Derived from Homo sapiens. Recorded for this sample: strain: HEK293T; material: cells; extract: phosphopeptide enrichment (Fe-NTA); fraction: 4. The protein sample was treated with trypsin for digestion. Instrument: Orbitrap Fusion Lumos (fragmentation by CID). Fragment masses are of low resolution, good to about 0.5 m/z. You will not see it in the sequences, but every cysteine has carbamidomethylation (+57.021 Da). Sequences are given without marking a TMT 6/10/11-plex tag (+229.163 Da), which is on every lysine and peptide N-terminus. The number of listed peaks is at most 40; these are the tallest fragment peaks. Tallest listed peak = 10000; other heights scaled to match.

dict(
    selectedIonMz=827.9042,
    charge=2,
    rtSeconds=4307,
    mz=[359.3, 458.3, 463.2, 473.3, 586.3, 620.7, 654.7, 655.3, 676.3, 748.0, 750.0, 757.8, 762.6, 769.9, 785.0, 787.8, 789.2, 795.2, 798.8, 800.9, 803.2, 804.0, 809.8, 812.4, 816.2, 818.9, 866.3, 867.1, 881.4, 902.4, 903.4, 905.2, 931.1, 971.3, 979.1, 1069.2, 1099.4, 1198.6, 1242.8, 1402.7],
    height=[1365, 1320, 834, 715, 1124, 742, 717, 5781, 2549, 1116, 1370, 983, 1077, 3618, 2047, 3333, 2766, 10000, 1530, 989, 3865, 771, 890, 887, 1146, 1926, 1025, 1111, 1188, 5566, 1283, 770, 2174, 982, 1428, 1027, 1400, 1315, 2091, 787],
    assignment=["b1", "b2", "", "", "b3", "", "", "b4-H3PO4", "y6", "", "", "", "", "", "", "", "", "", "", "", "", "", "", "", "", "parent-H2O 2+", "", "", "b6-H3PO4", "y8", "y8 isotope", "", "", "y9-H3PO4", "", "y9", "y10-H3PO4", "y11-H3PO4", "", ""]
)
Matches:
1. EVQS(ph)PEGMISLR: high, 90%
Mods: phosphorylation on S4 | Formula: C64[13C]4H117N17[15N]O25PS | Monoisotopic mass: 1653.8000 Da | Mass error: -3.7 ppm | Explained intensity: 35% | Bond coverage: 5 of 11 | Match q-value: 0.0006 | Protein match: Nucleolar protein 6 (NOL6, Q9H6R4) | Neutral mass: 1653.794 Da